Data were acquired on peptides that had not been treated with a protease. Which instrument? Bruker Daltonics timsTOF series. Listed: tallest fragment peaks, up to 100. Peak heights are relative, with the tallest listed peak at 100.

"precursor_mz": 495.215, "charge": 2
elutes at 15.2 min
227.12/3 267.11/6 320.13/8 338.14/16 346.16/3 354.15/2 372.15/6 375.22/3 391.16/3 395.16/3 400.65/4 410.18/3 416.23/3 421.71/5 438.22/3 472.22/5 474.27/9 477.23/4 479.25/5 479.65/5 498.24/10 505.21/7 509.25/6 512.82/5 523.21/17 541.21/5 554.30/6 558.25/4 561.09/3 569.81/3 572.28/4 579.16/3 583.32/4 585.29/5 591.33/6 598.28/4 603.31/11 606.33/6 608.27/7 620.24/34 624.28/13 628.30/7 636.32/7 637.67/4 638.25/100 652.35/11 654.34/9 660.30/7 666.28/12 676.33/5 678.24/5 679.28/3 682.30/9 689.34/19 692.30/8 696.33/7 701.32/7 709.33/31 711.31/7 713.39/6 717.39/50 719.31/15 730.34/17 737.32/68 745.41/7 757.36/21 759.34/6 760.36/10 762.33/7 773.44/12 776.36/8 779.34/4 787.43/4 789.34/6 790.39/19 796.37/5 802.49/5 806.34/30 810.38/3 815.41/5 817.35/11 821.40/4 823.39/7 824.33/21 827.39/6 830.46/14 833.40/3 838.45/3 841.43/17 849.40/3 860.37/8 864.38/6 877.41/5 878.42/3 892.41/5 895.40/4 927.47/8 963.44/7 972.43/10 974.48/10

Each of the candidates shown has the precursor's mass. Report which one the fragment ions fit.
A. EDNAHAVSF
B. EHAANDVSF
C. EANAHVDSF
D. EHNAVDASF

Answer: B
The matched b and y ions number 4 for A, 7 for B, 5 for C and 5 for D.

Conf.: 99%
Marked peaks:
- 860.37: y8
- 267.11: b2
- 338.14: b3
- 523.21: b5
- 638.25: b6
- 737.32: b7
- 824.33: b8
- 320.13: b3-18
- 391.16: b4-18
- 505.21: b5-18
- 620.24: b6-18
- 719.31: b7-18
- 806.34: b8-18
- 372.15: int(AAND)